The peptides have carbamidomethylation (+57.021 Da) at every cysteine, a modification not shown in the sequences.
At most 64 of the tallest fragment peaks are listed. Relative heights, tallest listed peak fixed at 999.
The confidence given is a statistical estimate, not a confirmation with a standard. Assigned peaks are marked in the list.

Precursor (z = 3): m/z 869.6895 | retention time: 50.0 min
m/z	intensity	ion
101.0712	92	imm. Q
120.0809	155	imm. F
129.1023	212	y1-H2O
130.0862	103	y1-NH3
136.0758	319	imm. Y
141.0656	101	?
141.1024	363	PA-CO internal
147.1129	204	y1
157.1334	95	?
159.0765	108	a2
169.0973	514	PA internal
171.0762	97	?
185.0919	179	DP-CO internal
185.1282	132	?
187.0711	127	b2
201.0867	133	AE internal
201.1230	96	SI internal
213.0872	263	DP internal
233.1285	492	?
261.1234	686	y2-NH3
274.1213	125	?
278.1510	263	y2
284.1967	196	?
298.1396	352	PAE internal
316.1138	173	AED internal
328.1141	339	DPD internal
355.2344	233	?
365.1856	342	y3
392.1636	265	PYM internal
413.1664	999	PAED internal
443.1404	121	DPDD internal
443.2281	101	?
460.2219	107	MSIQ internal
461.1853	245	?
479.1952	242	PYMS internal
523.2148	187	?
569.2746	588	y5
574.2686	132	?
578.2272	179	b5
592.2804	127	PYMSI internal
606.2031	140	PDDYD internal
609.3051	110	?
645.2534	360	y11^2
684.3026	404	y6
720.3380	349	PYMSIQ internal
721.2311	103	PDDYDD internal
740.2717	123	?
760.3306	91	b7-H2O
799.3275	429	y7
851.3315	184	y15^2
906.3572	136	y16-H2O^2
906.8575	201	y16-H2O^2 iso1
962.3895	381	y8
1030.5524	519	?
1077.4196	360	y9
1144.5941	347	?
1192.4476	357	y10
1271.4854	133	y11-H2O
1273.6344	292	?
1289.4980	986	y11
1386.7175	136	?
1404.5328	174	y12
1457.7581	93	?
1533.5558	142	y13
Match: GEPYMSIQPAEDPDDYDDGFSMK (near certain)
Formula: C112H159N25O43S2; Mass error: +0.1 ppm; Bond coverage: 15 of 22; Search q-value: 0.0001

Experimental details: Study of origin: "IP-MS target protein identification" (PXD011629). Recorded for this sample: material: SDS-PAGE gel band of immunoprecipitate; treatment: immunoprecipitation with monoclonal antibody; extract: antibody pull-down, in-gel digest. Protein digestion was performed with trypsin. Peptides were fragmented with HCD.